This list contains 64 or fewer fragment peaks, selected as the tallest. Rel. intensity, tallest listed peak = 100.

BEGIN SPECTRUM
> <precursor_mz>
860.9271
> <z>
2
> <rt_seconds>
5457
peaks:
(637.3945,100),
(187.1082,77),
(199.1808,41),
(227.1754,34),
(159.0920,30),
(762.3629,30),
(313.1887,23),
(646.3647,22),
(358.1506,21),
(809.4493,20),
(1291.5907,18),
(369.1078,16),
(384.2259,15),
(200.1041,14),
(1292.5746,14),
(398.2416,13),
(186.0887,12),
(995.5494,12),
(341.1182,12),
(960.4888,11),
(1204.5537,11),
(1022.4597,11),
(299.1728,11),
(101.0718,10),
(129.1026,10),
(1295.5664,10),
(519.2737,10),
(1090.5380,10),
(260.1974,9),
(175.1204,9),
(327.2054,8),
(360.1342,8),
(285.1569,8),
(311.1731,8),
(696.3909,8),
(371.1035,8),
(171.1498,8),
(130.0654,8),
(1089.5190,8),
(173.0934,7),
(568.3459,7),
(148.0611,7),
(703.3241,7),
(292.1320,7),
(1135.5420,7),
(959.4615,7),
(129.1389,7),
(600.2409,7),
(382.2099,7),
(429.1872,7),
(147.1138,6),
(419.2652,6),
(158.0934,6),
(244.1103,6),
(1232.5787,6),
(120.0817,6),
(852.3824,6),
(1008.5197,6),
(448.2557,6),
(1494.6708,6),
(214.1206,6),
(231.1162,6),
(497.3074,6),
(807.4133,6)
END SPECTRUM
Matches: {"IIAQC[Carbamidomethyl]LNDM[Oxidation]PTGMIK": "near certain"}
Calculated mass: 1719.8358 Da
Precursor error: +2.2 ppm
Source protein: NADH dehydrogenase [ubiquinone] iron-sulfur protein 2 (AXG93_3036s1170, A0A176W783)
Taxon: Marchantia polymorpha
Observed mass: 1719.840 Da
Ions assigned: 147.1138: y1 +K; 260.1974: y2 +I; 448.2557: y4 +GM; 646.3647: y6 +PT; 1022.4597: y9 +NDM[Oxidation]; 1135.5420: y10 +L; 1295.5664: y11 +C[Carbamidomethyl]; 1494.6708: y13 +AQ; 227.1754: b2 +II; 129.1026: y1-18; 703.3241: y12-18(2+); 199.1808: a2; 101.0718: imm Q

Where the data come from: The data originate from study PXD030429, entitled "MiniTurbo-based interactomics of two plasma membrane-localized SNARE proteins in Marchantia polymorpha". This sample is of Marchantia polymorpha origin. Protein cleavage by trypsin. Fragment spectra were generated by HCD and measured on Q Exactive.